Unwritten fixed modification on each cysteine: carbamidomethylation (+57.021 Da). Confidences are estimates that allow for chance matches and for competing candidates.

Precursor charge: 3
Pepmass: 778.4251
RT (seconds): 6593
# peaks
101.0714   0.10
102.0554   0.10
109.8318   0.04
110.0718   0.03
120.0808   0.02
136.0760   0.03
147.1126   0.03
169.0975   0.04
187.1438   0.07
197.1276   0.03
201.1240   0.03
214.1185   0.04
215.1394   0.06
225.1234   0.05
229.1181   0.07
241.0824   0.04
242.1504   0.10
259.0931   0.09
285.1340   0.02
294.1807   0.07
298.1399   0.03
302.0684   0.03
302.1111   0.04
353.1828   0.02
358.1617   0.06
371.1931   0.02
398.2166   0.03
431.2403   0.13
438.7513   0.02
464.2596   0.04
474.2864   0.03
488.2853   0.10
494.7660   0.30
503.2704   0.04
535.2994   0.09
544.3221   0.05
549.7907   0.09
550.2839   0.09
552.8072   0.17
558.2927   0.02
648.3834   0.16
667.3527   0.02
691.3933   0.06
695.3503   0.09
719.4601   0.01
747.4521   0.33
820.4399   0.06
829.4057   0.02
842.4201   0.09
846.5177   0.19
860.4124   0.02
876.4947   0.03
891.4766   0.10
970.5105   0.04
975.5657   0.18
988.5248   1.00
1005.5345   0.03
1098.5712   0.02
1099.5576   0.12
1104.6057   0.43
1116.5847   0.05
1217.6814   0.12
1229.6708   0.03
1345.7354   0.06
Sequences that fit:
  VNLHALVVEELQPAEFLHFK: 99%
Calculated monoisotopic mass: 2332.2580 Da
Precursor error: -1.9 ppm
Matched intensity: 88%
Cleavages seen: 17 of 19
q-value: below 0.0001
Observed mass: 2332.253 Da
Ion assignments: 101.0714 immonium Q | 102.0554 immonium E | 110.0718 immonium H | 120.0808 immonium F | 147.1126 y1 | 169.0975 int PA | 201.1240 int VE-CO | 214.1185 b2 | 229.1181 int VE | 241.0824 int EE-H2O | 242.1504 int LQ | 259.0931 int EE | 285.1340 int HF | 294.1807 y2 | 298.1399 int PAE | 353.1828 int ELQ-H2O | 358.1617 int VEE | 371.1931 int ELQ | 398.2166 int FLH | 431.2403 y3 | 464.2596 b4 | 488.2853 b9^2+ | 494.7660 y8^2+ | 535.2994 b5 | 544.3221 y4 | 549.7907 y9-H2O^2+ | 550.2839 y9-NH3^2+ | 552.8072 b10^2+ | 558.2927 int PAEFL | 648.3834 b6 | 691.3933 y5 | 695.3503 int PAEFLH | 719.4601 a7 | 747.4521 b7 | 820.4399 y6 | 846.5177 b8 | 891.4766 y7 | 970.5105 y8-H2O | 975.5657 b9 | 988.5248 y8 | 1098.5712 y9-H2O | 1099.5576 y9-NH3 | 1104.6057 b10 | 1116.5847 y9 | 1217.6814 b11 | 1229.6708 y10

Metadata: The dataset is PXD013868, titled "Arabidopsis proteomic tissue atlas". Sample species: Arabidopsis thaliana. Conditions of this sample: strain: Columbia-0; genotype: wild type. The protease used was trypsin. Peptides were fragmented with HCD and the spectra were recorded on Q Exactive HF.